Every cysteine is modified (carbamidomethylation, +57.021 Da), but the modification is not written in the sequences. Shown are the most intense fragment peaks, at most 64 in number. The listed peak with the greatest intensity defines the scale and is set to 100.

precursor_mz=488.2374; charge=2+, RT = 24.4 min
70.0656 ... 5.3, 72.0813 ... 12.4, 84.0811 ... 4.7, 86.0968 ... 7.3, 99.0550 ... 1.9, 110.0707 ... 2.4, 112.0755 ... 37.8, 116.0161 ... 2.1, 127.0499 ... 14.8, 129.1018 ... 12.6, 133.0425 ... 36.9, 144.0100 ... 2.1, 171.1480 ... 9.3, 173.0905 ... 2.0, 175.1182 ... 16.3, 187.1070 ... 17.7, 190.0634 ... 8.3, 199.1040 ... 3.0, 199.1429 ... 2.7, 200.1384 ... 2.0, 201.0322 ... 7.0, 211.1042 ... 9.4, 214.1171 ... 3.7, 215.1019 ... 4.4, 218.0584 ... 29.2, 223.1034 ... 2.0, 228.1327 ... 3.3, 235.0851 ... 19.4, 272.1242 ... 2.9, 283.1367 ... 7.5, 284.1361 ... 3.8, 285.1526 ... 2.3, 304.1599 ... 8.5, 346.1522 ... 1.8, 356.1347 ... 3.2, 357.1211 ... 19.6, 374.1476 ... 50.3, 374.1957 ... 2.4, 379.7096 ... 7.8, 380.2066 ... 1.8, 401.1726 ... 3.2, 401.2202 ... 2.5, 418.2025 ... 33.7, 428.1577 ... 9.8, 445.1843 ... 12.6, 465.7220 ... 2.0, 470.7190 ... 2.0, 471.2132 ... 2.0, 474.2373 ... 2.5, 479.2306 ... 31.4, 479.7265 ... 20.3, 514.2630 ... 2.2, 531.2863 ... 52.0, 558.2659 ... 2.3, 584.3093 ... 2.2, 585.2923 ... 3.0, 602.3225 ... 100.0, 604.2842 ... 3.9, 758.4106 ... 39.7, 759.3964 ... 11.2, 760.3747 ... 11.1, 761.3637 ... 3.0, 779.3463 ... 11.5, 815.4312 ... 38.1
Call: CGK(+27.99)ALNER (prob. 90%)
Molecular formula: C38H66N14O14S; Monoisotopic mass: 974.4604 Da; Error: -0.1 ppm; Matched intensity: 69%; Bonds covered: 7 of 7; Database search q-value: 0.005; Taxon: Homo sapiens; Residues the ladder does not order: none
Interpreted peaks: 86.10 -> Imm-L/I | 133.04 -> a1 | 175.12 -> y1 | 190.06 -> a2 | 200.14 -> internal-K(+27.99)A-CO | 214.12 -> internal-GK(+27.99) | 218.06 -> b2 | 228.13 -> internal-K(+27.99)A | 285.15 -> internal-GK(+27.99)A | 304.16 -> y2 | 346.15 -> a3 | 356.13 -> b3-H2O | 357.12 -> b3-NH3 | 374.15 -> b3 | 379.71 -> y6 2+ | 401.17 -> y3-NH3 | 418.20 -> y3 | 428.16 -> b4-NH3 | 445.18 -> b4 | 479.23 -> p-H2O 2+ | 479.73 -> p-NH3 2+ | 514.26 -> y4-NH3 | 531.29 -> y4 | 558.27 -> b5 | 584.31 -> y5-H2O | 585.29 -> y5-NH3 | 602.32 -> y5 | 758.41 -> y6 | 815.43 -> y7

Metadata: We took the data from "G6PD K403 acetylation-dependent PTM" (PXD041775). The sample comes from Homo sapiens. Recorded for this sample: strain: HEK293T; material: immunoprecipitated Flag-tagged G6PD (gel band); extract: anti-Flag immunoprecipitation, in-gel tryptic digest. The sample was digested using trypsin. Spectra were recorded on Q Exactive using HCD fragmentation.